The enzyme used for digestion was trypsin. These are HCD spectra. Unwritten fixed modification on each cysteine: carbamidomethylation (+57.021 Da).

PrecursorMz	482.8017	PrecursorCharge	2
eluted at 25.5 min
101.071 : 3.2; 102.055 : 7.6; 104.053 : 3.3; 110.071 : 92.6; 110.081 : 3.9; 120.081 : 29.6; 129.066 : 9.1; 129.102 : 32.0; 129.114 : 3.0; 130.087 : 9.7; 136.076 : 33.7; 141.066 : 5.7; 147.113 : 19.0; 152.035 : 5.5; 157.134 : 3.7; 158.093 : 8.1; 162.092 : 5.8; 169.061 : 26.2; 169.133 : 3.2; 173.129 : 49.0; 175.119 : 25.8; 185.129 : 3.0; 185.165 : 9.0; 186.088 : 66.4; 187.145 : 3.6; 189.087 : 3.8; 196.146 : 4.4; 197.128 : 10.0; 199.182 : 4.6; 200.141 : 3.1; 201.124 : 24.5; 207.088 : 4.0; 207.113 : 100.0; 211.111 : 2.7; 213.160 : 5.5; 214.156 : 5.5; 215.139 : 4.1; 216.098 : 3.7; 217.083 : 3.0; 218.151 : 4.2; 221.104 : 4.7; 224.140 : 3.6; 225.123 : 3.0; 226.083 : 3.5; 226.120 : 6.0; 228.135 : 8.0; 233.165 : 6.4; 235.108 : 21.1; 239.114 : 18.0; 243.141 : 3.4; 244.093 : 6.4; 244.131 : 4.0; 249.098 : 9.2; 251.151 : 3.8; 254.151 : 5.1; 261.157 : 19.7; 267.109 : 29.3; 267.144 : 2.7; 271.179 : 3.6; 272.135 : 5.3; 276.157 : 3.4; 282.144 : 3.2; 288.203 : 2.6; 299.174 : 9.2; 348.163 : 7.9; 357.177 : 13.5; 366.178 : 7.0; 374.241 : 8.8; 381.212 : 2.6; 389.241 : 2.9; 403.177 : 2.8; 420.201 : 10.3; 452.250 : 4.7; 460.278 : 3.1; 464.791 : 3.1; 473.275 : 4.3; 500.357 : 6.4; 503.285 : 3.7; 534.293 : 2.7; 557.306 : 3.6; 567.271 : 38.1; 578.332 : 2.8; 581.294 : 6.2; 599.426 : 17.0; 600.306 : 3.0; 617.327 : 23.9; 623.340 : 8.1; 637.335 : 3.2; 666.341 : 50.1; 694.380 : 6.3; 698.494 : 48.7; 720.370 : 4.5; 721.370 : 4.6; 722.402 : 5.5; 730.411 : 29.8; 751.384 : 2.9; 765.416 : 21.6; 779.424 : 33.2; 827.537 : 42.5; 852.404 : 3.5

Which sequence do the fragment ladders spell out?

The 2+ precursor at m/z 482.8017 corresponds to a neutral mass of 963.589 Da.

The y series goes from the C-terminus, and its starting value is water plus a proton (19.018):
y1 175.119: +156.101 = R
y2 288.203: +113.084 = L/I
y4 500.357: +212.154 = a gap that fits L/I + V (order open)
y5 599.426: +99.069 = V
y6 698.494: +99.068 = V
y7 827.537: +129.043 = E
Step from the final y ion to the whole peptide (MH+): 137.06 = H

Beginning at a proton (1.007), read the b ions from the N-terminus:
b2 267.109: +266.102 = a gap that fits E + H (order open)
b3 366.178: +99.069 = V
b5 578.332: +212.154 = a gap that fits L/I + V (order open)
Last b ion to whole peptide (MH+, less water): 368.25 = a gap, left open

Across the two ladders, b 578.332 to the complement of y 500.357: 113.09 = L/I
Across the two ladders, b 578.332 to the complement of y 288.203: 99.07 = V

The peptide HEVVLVLR is the match, with a theoretical mass of 963.587 Da. Caveat: nothing in these steps tells L from I.

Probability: 99%
Peak annotations:
175.119,y1
288.203,y2
500.357,y4
599.426,y5
698.494,y6
827.537,y7
267.109,b2
366.178,b3
578.332,b5
158.093,y1-NH3
271.179,y2-NH3
249.098,b2-H2O
239.114,a2
102.055,immonium E
110.071,immonium H
129.114,immonium R